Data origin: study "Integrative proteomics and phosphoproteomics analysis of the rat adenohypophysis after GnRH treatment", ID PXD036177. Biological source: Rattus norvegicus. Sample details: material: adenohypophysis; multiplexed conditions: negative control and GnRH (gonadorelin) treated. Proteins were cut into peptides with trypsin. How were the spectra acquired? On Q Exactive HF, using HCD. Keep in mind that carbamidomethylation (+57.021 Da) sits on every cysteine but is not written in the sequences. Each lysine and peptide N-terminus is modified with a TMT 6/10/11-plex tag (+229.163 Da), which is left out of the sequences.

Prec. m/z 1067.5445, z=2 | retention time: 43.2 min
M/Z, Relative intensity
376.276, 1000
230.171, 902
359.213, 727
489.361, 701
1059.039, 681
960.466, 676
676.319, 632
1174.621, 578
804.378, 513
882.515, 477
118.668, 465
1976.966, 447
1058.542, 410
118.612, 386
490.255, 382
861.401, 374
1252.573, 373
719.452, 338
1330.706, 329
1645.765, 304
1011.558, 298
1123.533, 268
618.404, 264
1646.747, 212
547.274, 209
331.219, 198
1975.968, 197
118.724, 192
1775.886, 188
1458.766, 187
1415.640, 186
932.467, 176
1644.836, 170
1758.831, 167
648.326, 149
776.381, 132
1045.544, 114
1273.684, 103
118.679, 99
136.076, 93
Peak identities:
* 376.276 = y1
* 489.361 = y2
* 618.404 = y3
* 719.452 = y4
* 882.515 = y5
* 1011.558 = y6
* 1174.621 = y7
* 1273.684 = y8
* 1330.706 = y9
* 1458.766 = y10
* 1644.836 = y12
* 1775.886 = y13
* 359.213 = b1
* 490.255 = b2
* 547.274 = b3
* 676.319 = b4
* 804.378 = b5
* 861.401 = b6
* 960.466 = b7
* 1123.533 = b8
* 1252.573 = b9
* 1415.640 = b10
* 331.219 = a1
* 648.326 = a4
* 776.381 = a5
* 932.467 = a7
* 1058.542 = precursor-18^2
* 1059.039 = precursor-17^2
* 136.076 = immonium Y
* 230.171 = tag ion
Possible sequences: {"EMGEQGVYEYTELK": "99%"}
Mods: only the fixed ones
Explained intensity: 82%
Neutral mass: 2133.074 Da